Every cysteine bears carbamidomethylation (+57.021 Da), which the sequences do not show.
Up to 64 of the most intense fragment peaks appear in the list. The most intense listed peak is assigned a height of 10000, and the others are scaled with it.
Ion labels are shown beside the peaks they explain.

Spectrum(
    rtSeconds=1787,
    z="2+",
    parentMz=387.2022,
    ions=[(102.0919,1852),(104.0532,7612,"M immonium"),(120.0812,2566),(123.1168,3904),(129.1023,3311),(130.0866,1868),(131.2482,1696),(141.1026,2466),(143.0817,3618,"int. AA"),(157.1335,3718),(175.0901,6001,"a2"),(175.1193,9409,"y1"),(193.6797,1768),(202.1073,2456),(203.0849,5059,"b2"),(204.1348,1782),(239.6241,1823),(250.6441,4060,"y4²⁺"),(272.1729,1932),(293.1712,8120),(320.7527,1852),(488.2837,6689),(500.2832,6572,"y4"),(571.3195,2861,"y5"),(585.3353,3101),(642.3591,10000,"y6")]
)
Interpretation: MAAPIDR - medium, 80%; or none of these - very low, 20%

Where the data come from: Species sampled: Homo sapiens. The study tests whether the SELENON p.Arg189Ter nonsense variant undergoes translational readthrough by looking for peptides downstream of the premature stop codon. HEK293 cells expressing wild-type or R189* SELENON, grown with sodium selenite, were analysed as whole-cell lysates and as FLAG immunoprecipitates, one run each. Conditions of this sample: strain: HEK293; material: cultured cells; genotype: expressing wild-type SELENON (FLAG-tagged); treatment: sodium selenite; dose: 1 µM; extract: whole-cell lysate, gel-separated. The digestion used trypsin. Measured on Q Exactive (HCD).